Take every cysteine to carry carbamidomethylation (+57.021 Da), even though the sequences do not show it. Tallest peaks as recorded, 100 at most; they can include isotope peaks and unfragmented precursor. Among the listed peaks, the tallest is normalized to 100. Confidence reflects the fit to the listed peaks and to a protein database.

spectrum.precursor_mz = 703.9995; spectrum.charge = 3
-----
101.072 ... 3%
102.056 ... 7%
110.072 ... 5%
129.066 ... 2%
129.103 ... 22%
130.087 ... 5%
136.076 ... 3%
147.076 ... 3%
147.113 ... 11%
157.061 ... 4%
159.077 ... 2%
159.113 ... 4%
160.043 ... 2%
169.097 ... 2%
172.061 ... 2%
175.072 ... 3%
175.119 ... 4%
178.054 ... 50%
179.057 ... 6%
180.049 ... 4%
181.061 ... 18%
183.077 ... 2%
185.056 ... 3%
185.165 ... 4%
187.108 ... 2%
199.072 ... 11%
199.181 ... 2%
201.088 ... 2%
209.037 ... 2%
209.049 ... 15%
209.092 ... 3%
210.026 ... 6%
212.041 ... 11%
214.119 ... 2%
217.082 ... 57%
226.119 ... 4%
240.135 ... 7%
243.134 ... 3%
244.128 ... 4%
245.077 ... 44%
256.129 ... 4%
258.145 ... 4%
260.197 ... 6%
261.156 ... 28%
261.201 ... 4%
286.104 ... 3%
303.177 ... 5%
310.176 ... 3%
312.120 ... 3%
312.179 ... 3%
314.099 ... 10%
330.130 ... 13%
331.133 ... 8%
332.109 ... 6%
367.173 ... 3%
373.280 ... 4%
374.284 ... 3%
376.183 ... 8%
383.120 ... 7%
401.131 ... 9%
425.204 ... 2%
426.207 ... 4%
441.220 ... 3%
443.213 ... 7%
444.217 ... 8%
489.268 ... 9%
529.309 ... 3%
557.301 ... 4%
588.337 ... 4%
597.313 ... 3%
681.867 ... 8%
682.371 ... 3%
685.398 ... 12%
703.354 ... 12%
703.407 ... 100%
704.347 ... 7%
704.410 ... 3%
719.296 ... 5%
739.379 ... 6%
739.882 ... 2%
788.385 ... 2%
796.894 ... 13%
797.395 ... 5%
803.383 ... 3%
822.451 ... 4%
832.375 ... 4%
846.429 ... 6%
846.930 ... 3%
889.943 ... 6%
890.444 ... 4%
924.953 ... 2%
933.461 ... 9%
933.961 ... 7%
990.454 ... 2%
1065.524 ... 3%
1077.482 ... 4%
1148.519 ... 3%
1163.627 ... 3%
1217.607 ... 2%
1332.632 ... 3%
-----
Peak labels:
147.113,y1+ +K
261.156,y2+ +N
376.183,y3+ +D
489.268,y4+ +L
588.337,y5+ +V
822.451,y7+ +PH
1163.627,y10+ +ANR
681.867,y12++ +AQ
739.379,y13++ +D
796.894,y14++ +D
846.429,y15++ +V
889.943,y16++ +S
933.461,y17++ +S
245.077,b2+ +DE
332.109,b3+ +S
129.103,y1-H2O+
130.087,y1-NH3+
244.128,y2-NH3+
788.385,y14-NH3++
924.953,y17-NH3++
314.099,b3-H2O+
401.131,b4-H2O+
217.082,a2+
147.076,internal SS-CO
157.061,internal SS-H2O
159.113,internal SV-CO
169.097,internal SV-H2O
175.072,internal SS
187.108,internal SV
330.130,internal VDD
101.072,imm Q
102.056,imm E
110.072,imm H
682.371,y12++ iso1
739.882,y13++ iso1
797.395,y14++ iso1
846.930,y15++ iso1
890.444,y16++ iso1
933.961,y17++ iso1
Proposed sequence: DESSVDDAQANRPHVLDNK
Match probability: 99%
Runners-up: none close
Mods: none | Theoretical neutral mass: 2108.9723 Da | Backbone bonds with an ion: 13 of 18 | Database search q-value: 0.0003 | Measured neutral mass: 2108.977 Da | Stretches of unproven order: D1-E2, A8-Q9, A10-R12, P13-H14

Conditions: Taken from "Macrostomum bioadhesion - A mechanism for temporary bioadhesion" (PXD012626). The sample under study is from Macrostomum lignano. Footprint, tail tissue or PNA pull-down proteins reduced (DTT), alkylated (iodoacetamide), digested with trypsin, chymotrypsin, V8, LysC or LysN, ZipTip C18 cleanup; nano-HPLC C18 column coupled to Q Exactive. Sample details: strain: DV1; material: tail tissue; extract: deglycosylated. Proteins were subjected to digestion with trypsin. Fragment spectra were generated by HCD and measured on Q Exactive.